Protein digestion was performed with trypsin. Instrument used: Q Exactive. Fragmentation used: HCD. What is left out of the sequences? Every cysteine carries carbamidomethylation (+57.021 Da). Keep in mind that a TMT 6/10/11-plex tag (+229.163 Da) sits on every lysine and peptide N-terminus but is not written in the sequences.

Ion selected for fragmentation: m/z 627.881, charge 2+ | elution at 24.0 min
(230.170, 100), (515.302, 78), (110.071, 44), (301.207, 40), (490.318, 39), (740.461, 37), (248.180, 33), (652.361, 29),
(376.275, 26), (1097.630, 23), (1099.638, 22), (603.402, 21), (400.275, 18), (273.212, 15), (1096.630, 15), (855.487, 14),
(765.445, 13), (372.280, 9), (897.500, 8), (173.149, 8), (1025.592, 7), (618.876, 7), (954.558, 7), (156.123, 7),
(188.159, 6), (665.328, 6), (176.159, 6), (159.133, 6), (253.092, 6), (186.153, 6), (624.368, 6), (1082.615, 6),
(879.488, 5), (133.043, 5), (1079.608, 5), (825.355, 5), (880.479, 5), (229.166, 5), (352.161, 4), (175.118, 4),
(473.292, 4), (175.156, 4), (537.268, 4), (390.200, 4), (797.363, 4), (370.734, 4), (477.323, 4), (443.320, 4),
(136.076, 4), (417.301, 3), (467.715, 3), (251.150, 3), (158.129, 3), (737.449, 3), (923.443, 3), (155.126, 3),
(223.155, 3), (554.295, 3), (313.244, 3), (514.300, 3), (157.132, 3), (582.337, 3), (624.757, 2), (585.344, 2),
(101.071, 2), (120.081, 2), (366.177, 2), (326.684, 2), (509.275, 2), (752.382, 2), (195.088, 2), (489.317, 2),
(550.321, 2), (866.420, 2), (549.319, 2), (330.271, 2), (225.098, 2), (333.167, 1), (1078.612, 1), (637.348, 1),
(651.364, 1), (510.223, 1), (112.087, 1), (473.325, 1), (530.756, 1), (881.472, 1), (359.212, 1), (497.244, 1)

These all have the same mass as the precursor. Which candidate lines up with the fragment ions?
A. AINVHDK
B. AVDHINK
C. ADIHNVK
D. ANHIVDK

Best fit: B
The number of matched b and y ions is 4 for A, 14 for B, 4 for C and 4 for D.

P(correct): 99%
Fragment assignments: [(110.071, "Imm-H"), (223.155, "internal HI-CO"), (225.098, "internal DH-CO"), (230.170, "whole tag"), (251.150, "internal HI"), (253.092, "internal DH"), (273.212, "a1"), (301.207, "b1"), (326.684, "b4++"), (352.161, "internal VDH"), (366.177, "internal DHI"), (370.734, "y4++"), (372.280, "a2"), (376.275, "y1"), (400.275, "b2"), (473.292, "y2-NH3"), (490.318, "y2"), (515.302, "b3"), (603.402, "y3"), (618.876, "precursor-H2O++"), (624.368, "a4"), (652.361, "b4"), (737.449, "a5"), (740.461, "y4"), (765.445, "b5"), (855.487, "y5"), (879.488, "b6"), (954.558, "y6")]